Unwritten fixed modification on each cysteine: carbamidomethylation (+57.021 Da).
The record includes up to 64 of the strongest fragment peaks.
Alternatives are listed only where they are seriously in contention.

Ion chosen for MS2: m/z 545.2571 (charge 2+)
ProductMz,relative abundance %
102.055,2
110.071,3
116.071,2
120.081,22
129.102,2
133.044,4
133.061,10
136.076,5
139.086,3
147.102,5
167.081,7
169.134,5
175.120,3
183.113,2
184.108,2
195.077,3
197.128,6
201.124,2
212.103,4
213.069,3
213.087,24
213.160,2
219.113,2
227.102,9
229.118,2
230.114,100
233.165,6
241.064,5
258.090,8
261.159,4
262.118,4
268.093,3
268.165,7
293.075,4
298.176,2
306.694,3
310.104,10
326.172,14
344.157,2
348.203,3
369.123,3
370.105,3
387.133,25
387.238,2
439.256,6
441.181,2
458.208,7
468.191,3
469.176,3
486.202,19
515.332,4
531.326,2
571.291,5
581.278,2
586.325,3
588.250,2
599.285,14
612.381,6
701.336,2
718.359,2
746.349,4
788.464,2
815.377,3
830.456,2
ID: CPEVLFNPN - very high, 99%
PTMs: only the fixed ones
Elemental formula: C48H72N12O15S
Monoisotopic mass: 1088.4961 Da
Precursor mass error: +3.3 ppm
Intensity explained: 72%
Backbone bonds with an ion: 7 of 8
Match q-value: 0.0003
From protein: Actin (P53498)
Taxon: Chlamydomonas reinhardtii
Ion assignments: 230.114 -> y2, 387.133 -> b3, 213.087 -> y2-NH3, 120.081 -> immonium F, 486.202 -> b4, 599.285 -> b5, 326.172 -> internal-PEV, 133.061 -> y1, 227.102 -> internal-PE, 258.090 -> b2, 458.208 -> a4, 233.165 -> internal-LF-CO, 439.256 -> internal-PEVL, 571.291 -> a5, 133.044 -> a1, 212.103 -> y2-H2O, 261.159 -> internal-LF, 262.118 -> internal-FN, 746.349 -> b6, 468.191 -> b4-H2O, 586.325 -> internal-PEVLF, 369.123 -> b3-H2O, 229.118 -> internal-EV, 102.055 -> immonium E, 344.157 -> y3, 201.124 -> internal-EV-CO, 581.278 -> b5-H2O, 718.359 -> a6, 213.160 -> internal-VL

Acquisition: Sampled organism(s): Chlamydomonas reinhardtii. Sample conditions: strain: 21gr (CC-1690, mt+); genotype: wild type; material: cilia. Cleavage enzyme: trypsin. Measured on Q Exactive HF (HCD).